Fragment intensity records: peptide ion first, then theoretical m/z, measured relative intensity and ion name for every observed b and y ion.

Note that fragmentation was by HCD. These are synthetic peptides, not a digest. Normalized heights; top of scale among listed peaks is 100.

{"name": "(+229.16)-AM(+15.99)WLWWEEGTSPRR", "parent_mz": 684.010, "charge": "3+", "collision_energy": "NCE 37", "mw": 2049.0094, "data": [[175.119,100,"y_1"],[214.640,6,"y_3^2+"],[258.156,6,"y_4^2+"],[301.207,22,"b_1"],[308.680,6,"y_5^2+"],[337.191,72,"y_6^2+"],[401.712,61,"y_7^2+"],[428.273,17,"y_3"],[448.243,28,"b_2"],[466.233,22,"y_8^2+"],[515.305,11,"y_4"],[559.273,22,"y_9^2+"],[634.322,61,"b_3"],[652.313,28,"y_10^2+"],[673.374,39,"y_6"],[708.855,11,"y_11^2+"],[747.406,89,"b_4"],[801.894,11,"y_12^2+"],[802.417,44,"y_7"],[931.459,44,"y_8"],[933.485,61,"b_5"],[1117.538,33,"y_9"],[1119.565,11,"b_6"],[1303.618,11,"y_10"]]}

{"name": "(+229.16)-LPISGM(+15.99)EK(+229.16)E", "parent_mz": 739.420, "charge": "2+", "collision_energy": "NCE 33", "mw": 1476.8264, "data": [[343.254,100,"b_1"],[440.307,3,"b_2"],[505.318,9,"y_2"],[553.391,5,"b_3"],[568.297,11,"y_8^2+"],[634.361,5,"y_3"],[640.423,3,"b_4"],[665.894,7,"b_8^2+"],[697.445,1,"b_5"],[838.418,2,"y_5"],[925.450,6,"y_6"],[973.523,1,"b_7"],[1038.534,1,"y_7"],[1135.587,23,"y_8"]]}

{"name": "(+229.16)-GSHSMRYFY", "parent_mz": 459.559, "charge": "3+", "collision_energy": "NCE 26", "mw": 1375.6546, "data": [[182.081,50,"y_1"],[256.145,41,"b_3^2+"],[287.192,4,"b_1"],[299.661,20,"b_4^2+"],[374.224,29,"b_2"],[443.232,23,"b_6^2+"],[511.283,17,"b_3"],[524.763,27,"b_7^2+"],[598.298,66,"b_8^2+"],[648.314,11,"y_4"],[779.354,37,"y_5"],[866.387,100,"y_6"]]}

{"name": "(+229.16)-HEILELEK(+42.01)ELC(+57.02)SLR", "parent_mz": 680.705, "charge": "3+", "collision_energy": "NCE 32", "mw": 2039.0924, "data": [[175.119,20,"y_1"],[248.639,8,"b_2^2+"],[288.203,8,"y_2"],[305.182,28,"b_3^2+"],[324.679,2,"y_5^2+"],[361.724,32,"b_4^2+"],[367.229,11,"b_1"],[375.235,33,"y_3"],[426.245,98,"b_5^2+"],[474.253,17,"y_7^2+"],[482.787,17,"b_6^2+"],[496.272,42,"b_2"],[535.266,68,"y_4"],[538.774,3,"y_8^2+"],[547.308,11,"b_7^2+"],[595.316,4,"y_9^2+"],[609.356,76,"b_3"],[632.361,19,"b_8^2+"],[648.350,72,"y_5"],[696.882,23,"b_9^2+"],[722.440,43,"b_4"],[753.424,2,"b_10^2+"],[777.392,99,"y_6"],[851.482,100,"b_5"],[947.498,74,"y_7"],[964.567,29,"b_6"],[1076.541,50,"y_8"],[1093.609,32,"b_7"],[1189.625,19,"y_9"],[1318.667,8,"y_10"],[1392.757,2,"b_9"]]}

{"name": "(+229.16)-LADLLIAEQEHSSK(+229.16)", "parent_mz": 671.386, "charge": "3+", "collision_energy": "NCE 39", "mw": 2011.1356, "data": [[343.254,14,"b_1"],[344.203,27,"y_4^2+"],[376.276,33,"y_1"],[408.724,4,"y_5^2+"],[414.291,6,"b_2"],[463.308,41,"y_2"],[529.318,44,"b_3"],[537.275,4,"y_7^2+"],[550.340,78,"y_3"],[572.793,4,"y_8^2+"],[642.402,62,"b_4"],[687.399,39,"y_4"],[755.486,100,"b_5"],[816.441,18,"y_5"],[868.570,34,"b_6"],[939.608,22,"b_7"],[944.500,7,"y_6"],[1068.650,14,"b_8"],[1073.542,5,"y_7"],[1144.580,11,"y_8"],[1196.709,3,"b_9"],[1257.664,5,"y_9"],[1325.751,7,"b_10"]]}

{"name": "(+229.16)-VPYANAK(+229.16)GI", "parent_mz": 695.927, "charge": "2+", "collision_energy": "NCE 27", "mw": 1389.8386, "data": [[329.239,100,"b_1"],[426.291,1,"b_2"],[531.811,20,"y_8^2+"],[546.381,2,"y_3"],[589.355,1,"b_3"],[601.869,9,"b_7^2+"],[617.418,2,"y_4"],[630.379,4,"b_8^2+"],[660.392,4,"b_4"],[731.461,3,"y_5"],[774.435,1,"b_5"],[802.498,2,"y_6"],[845.472,1,"b_6"],[965.562,1,"y_7"],[1062.615,71,"y_8"]]}

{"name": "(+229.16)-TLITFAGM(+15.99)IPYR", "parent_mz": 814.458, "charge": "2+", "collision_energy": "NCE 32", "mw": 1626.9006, "data": [[175.119,37,"y_1"],[331.218,80,"b_1"],[338.182,2,"y_2"],[435.235,37,"y_3"],[444.302,100,"b_2"],[548.319,13,"y_4"],[557.386,80,"b_3"],[658.434,36,"b_4"],[752.376,9,"y_6"],[823.413,12,"y_7"],[876.539,28,"b_6"],[933.561,32,"b_7"],[970.482,11,"y_8"],[1071.529,35,"y_9"],[1080.596,24,"b_8"],[1184.613,18,"y_10"],[1193.680,17,"b_9"],[1297.697,14,"y_11"],[1453.796,3,"b_11"]]}

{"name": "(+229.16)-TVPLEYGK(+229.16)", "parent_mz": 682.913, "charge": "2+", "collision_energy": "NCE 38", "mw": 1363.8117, "data": [[331.218,100,"b_1"],[376.276,12,"y_1"],[430.286,73,"b_2"],[433.297,26,"y_2"],[468.274,3,"y_6^2+"],[517.808,1,"y_7^2+"],[527.339,2,"b_3"],[596.361,23,"y_3"],[640.423,4,"b_4"],[725.403,11,"y_4"],[769.466,7,"b_5"],[838.487,5,"y_5"],[932.529,2,"b_6"],[935.540,48,"y_6"],[1034.608,5,"y_7"]]}

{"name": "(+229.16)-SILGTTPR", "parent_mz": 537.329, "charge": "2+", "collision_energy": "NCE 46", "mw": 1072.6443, "data": [[175.119,57,"y_1"],[272.172,47,"y_2"],[317.202,92,"b_1"],[373.219,8,"y_3"],[430.286,100,"b_2"],[474.267,3,"y_4"],[531.289,16,"y_5"],[543.370,54,"b_3"],[600.392,74,"b_4"],[644.373,17,"y_6"],[701.440,32,"b_5"],[757.457,12,"y_7"],[802.487,5,"b_6"]]}

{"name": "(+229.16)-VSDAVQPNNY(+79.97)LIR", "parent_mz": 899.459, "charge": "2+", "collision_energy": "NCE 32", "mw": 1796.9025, "data": [[175.119,45,"y_1"],[288.203,5,"y_2"],[329.239,52,"b_1"],[401.287,4,"y_3"],[416.271,16,"b_2"],[531.298,100,"b_3"],[602.335,39,"b_4"],[644.317,4,"y_4"],[701.403,62,"b_5"],[758.360,7,"y_5"],[829.462,99,"b_6"],[872.403,4,"y_6"],[969.455,82,"y_7"],[1040.557,4,"b_8"],[1097.514,3,"y_8"],[1154.600,4,"b_9"],[1196.582,9,"y_9"],[1267.620,47,"y_10"],[1382.646,7,"y_11"],[1469.678,24,"y_12"],[1510.714,3,"b_11"],[1623.798,9,"b_12"]]}

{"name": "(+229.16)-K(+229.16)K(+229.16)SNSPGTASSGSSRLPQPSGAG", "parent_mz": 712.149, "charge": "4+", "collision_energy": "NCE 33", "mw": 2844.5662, "data": [[147.076,7,"y_2"],[204.098,3,"y_3"],[291.130,3,"y_4"],[388.183,30,"y_5"],[462.961,2,"b_7^3+"],[496.643,13,"b_8^3+"],[520.322,17,"b_9^3+"],[549.333,12,"b_10^3+"],[578.344,6,"b_11^3+"],[597.351,3,"b_12^3+"],[613.294,2,"y_7"],[616.900,6,"b_5^2+"],[626.361,3,"b_13^3+"],[693.937,4,"b_7^2+"],[707.406,13,"b_15^3+"],[726.378,3,"y_8"],[744.461,8,"b_8^2+"],[745.100,12,"b_16^3+"],[777.451,5,"b_17^3+"],[779.980,8,"b_9^2+"],[820.138,100,"b_18^3+"],[823.496,6,"b_10^2+"],[881.499,13,"b_20^3+"],[882.479,7,"y_9"],[900.506,18,"b_21^3+"],[969.511,2,"y_10"],[1056.543,2,"y_11"],[1113.565,4,"y_12"],[1200.597,3,"y_13"],[1287.629,3,"y_14"]]}

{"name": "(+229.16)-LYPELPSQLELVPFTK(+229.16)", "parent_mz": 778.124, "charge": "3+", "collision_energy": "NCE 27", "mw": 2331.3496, "data": [[343.254,1,"b_1"],[361.226,19,"y_4^2+"],[376.276,5,"y_1"],[410.760,3,"y_5^2+"],[477.323,5,"y_2"],[506.318,6,"b_2"],[624.392,3,"y_3"],[721.445,100,"y_4"],[732.413,4,"b_4"],[820.513,7,"y_5"],[845.497,45,"b_5"],[933.597,3,"y_6"],[1029.582,2,"b_7"],[1062.640,2,"y_7"],[1157.640,8,"b_8"],[1270.724,2,"b_9"],[1399.767,4,"b_10"],[1512.851,3,"b_11"],[1611.920,5,"b_12"]]}

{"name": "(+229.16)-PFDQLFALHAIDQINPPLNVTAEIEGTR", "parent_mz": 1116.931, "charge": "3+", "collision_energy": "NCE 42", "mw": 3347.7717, "data": [[175.119,31,"y_1"],[333.188,38,"y_3"],[462.231,8,"y_4"],[474.291,8,"b_2"],[575.315,25,"y_5"],[589.318,76,"b_3"],[649.858,34,"b_9^2+"],[650.349,35,"y_12^2+"],[685.377,37,"b_10^2+"],[698.875,9,"y_13^2+"],[704.357,6,"y_6"],[717.377,54,"b_4"],[775.394,9,"y_7"],[799.432,23,"b_12^2+"],[830.461,73,"b_5"],[863.462,8,"b_13^2+"],[876.442,17,"y_8"],[975.511,7,"y_9"],[977.529,51,"b_6"],[1048.567,100,"b_7"],[1089.553,13,"y_10"],[1161.651,71,"b_8"],[1299.690,20,"y_12"],[1396.743,31,"y_13"],[1510.786,8,"y_14"],[1511.785,7,"y_27^2+"]]}